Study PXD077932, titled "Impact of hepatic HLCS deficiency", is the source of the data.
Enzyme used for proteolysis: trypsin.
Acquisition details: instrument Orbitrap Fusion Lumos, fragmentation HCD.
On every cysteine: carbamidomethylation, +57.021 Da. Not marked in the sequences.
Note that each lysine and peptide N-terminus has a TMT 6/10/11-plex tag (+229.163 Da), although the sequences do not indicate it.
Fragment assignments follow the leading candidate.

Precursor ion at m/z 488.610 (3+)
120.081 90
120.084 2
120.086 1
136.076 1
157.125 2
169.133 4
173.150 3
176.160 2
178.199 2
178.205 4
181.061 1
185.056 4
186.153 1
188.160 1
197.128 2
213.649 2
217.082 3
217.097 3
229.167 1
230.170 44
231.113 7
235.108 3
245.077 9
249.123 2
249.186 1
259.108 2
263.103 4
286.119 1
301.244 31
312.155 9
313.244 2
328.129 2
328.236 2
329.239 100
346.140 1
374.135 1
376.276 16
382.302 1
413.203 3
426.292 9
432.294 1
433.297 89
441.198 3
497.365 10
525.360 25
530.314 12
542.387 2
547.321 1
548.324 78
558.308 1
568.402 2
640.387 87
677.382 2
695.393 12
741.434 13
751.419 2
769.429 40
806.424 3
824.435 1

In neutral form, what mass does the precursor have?
1462.808 Da, i.e. (m/z − 1.00728) × 3.

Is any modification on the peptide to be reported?
No.

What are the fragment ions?
329.24: b1
120.08: immonium F
433.30: y2
640.39: b4
548.32: y3
230.17: cleaved tag
769.43: b5
301.24: a1
525.36: b3
376.28: y1
741.43: a5
530.31: y3-H2O
695.39: y4
497.37: a3
312.16: int. PVD
426.29: b2
245.08: int. DE
169.13: int. PV-CO
263.10: int. FD
217.08: int. DE-CO
235.11: int. FD-CO
441.20: int. PVDE
806.42: y5-H2O
677.38: y4-H2O
197.13: int. PV
751.42: b5-H2O
824.44: y5

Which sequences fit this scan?
VPVDEFDGK
Certainty: high, 99%

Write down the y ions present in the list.
y1, y2, y3, y4 and y5.

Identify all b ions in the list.
b1, b2, b3, b4 and b5.

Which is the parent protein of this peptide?
ATP-dependent RNA helicase DDX1 (Ddx1, Q91VR5), residues 679 to 687.

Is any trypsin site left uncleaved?
No missed sites.